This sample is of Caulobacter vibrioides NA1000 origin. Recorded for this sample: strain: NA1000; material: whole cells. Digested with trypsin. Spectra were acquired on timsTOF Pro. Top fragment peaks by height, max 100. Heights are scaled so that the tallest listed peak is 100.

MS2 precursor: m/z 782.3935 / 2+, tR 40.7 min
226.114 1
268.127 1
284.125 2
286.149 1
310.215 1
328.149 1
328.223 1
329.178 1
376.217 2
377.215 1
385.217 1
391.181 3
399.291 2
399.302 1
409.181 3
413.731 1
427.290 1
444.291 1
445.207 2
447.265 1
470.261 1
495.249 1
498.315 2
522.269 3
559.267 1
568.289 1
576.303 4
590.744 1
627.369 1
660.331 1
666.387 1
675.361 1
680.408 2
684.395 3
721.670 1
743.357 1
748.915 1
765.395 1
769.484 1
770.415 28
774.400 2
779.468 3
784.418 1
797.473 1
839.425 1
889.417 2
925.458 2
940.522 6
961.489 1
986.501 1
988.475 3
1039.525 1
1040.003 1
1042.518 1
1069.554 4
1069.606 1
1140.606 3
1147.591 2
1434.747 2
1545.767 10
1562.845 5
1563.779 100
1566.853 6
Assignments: y4 = 376.217, y5 = 447.265, y6 = 576.303, y7 = 675.361, y10 = 1042.518, b4 = 409.181, b5 = 522.269, b8 = 889.417, b8^2 = 445.207, b9 = 988.475, b10^2 = 559.267, y7-H2O^2 = 329.178, precursor = 1563.779
Match: HN[+0.9840]GVLGYFVEATAGK
Chance of being right: 70%
Next best: anything else (confidence 30%)
Precursor neutral mass: 1562.772 Da